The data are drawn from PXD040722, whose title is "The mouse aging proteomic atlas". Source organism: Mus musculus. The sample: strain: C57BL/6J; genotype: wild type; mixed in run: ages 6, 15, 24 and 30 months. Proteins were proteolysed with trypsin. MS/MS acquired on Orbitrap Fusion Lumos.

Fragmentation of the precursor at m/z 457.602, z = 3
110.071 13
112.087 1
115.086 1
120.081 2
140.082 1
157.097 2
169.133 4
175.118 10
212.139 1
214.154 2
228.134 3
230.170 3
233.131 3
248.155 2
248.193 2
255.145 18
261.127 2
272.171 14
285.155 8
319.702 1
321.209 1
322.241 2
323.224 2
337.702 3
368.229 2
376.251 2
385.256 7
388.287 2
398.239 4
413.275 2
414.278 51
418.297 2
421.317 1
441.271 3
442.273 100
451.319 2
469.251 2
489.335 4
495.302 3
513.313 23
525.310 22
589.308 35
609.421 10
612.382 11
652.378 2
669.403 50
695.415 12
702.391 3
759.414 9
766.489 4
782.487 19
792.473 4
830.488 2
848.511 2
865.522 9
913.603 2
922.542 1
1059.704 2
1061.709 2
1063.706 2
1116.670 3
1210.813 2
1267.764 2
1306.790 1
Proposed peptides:
1) [+304.2071]-HM[+15.9949]LGVQIPR (firm, 99%)
Mods: a TMTpro tag on the N-terminus and oxidation on M2; Molecular formula: C54[13C]7H104N16[15N]2O15S; Theoretical neutral mass: 1369.7825 Da; Explained intensity: 84%; Protein's organism: Mus musculus
Marked peaks:
mz,ion
110.071,imm. H
112.087,imm. R-NH3
157.097,int GV
175.118,y1
228.134,int VQ
233.131,int M[+15.9949]L-CO
255.145,y2-NH3
261.127,int M[+15.9949]L
272.171,y2
285.155,int GVQ
368.229,y3-NH3
385.256,y3
398.239,int LGVQ
414.278,a1
442.273,b1
495.302,y4-H2O
513.313,y4
525.310,b2-CH4SO
589.308,b2
612.382,y5
652.378,y6-NH3
669.403,y6
695.415,b4-CH4SO
702.391,b3
759.414,b4
782.487,y7
865.522,y8-CH4SO
922.542,b6-CH4SO